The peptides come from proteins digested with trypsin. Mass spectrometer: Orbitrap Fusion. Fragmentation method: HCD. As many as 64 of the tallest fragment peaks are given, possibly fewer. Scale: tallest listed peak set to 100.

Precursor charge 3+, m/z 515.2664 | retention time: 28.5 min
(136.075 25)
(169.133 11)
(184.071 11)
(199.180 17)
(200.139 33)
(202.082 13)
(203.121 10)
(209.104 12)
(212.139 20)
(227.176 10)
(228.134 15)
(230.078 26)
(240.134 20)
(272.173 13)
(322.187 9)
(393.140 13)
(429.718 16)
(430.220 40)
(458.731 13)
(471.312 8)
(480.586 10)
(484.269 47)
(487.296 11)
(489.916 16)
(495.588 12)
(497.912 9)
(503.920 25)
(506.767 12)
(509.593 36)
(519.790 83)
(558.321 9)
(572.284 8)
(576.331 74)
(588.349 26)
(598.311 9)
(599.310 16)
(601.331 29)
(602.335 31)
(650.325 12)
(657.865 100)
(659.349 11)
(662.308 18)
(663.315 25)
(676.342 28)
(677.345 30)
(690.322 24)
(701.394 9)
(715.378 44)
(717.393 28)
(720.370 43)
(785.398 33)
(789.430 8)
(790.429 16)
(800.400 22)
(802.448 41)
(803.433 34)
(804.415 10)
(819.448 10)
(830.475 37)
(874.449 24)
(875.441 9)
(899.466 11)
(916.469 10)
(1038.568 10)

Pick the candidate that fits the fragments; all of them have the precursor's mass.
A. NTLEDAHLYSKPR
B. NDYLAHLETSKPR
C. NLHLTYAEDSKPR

B. Matched b and y ions by option: 3 for A, 13 for B and 5 for C.

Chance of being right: 0.99
Fragment matches:
* 657.87 = y11++
* 519.79 = y9++
* 576.33 = y10++
* 484.27 = y8++
* 715.38 = y12++
* 830.48 = y7
* 509.59 = precursor-NH3+++
* 717.39 = y6
* 676.34 = b12-H2O++
* 230.08 = b2
* 588.35 = y5
* 136.08 = imm. Y
* 202.08 = a2
* 272.17 = y2
* 393.14 = b3
* 209.10 = int AH
* 487.30 = y4
* 1038.57 = y9
* 322.19 = int LAH